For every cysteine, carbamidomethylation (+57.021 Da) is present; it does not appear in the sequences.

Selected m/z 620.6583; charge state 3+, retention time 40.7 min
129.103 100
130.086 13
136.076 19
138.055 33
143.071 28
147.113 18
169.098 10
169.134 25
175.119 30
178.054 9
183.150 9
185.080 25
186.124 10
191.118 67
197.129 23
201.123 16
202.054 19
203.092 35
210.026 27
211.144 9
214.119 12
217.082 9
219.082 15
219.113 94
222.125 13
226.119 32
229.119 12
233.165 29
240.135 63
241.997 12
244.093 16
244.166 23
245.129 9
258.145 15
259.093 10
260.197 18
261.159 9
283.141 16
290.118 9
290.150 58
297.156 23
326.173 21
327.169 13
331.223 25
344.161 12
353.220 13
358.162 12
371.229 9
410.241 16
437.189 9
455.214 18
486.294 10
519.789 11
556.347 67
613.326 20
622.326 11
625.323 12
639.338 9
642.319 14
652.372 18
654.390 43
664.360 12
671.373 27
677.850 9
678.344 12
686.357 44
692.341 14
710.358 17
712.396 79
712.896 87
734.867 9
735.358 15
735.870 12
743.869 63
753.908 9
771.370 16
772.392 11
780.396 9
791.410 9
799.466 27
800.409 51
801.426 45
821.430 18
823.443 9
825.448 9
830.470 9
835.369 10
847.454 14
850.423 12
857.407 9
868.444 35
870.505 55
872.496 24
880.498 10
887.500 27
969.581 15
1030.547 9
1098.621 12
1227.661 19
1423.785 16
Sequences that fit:
1. FSAMPVEEVAKDPQALK (likely)
2. FASMPVEEVAKDPQALK (long shot)
The peaks leave doubt about the order of one residue pair.
Peak annotations, taking the likeliest candidate: y1 (147.113), y2 (260.197), y5 (556.347), y6 (671.373), y7 (799.466), y8 (870.505), y9 (969.581), y10 (1098.621), y11 (1227.661), y13 (1423.785), y13++ (712.396), b4 (437.189), y1-H2O (129.103), y1-NH3 (130.086), b13-H2O++ (692.341), y13++ isotope (712.896)

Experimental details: Protease: trypsin. The instrument in this experiment was Q Exactive HF; ions were fragmented by HCD.